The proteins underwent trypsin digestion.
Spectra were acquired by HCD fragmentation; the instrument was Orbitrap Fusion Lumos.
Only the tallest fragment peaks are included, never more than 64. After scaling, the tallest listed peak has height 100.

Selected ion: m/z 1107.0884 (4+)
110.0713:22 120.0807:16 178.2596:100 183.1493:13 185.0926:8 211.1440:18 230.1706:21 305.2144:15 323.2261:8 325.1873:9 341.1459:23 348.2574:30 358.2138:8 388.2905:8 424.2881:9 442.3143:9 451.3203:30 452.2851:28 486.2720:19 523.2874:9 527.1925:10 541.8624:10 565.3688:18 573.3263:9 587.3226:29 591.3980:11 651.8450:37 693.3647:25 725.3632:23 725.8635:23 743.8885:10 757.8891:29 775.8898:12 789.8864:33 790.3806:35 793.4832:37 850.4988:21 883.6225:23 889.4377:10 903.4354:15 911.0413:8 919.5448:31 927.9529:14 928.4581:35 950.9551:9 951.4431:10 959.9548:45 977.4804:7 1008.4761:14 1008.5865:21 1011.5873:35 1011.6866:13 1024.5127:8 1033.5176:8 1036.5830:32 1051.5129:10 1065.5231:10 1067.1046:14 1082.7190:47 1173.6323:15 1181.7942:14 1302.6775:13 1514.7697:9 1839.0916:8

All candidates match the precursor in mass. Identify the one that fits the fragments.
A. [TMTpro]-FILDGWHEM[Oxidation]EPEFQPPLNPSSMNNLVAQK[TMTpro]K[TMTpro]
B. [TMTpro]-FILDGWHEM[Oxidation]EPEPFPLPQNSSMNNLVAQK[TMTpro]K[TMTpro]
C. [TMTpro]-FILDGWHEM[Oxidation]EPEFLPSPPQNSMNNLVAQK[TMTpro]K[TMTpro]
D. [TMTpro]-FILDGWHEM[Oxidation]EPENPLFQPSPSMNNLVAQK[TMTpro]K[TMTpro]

Candidate D.

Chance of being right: 0.99
Fragment ions:
110.0713  H immonium
120.0807  F immonium
183.1493  internal-PL-CO
185.0926  internal-PS
211.1440  internal-PL
305.2144  whole tag
325.1873  internal-NPL
341.1459  internal-PEN
358.2138  internal-PLF
424.2881  a1
442.3143  y2^2
451.3203  y1
452.2851  b1
486.2720  internal-PLFQ
541.8624  y4^2
565.3688  b2
587.3226  b7^2
591.3980  y5^2
651.8450  b8^2
725.3632  b9^2
725.8635  b9^2 iso1
789.8864  b10^2
793.4832  b4
850.4988  b5
883.6225  y2
911.0413  y11-NH3^2
919.5448  y11^2
950.9551  b13-H2O^2
951.4431  b13-NH3^2
959.9548  b13^2
1008.4761  b14^2
1008.5865  a6
1011.5873  y13^2
1011.6866  y3
1036.5830  b6
1067.1046  y14-NH3^2
1082.7190  y4
1173.6323  b7
1181.7942  y5
1302.6775  b8
1514.7697  b10-CH4SO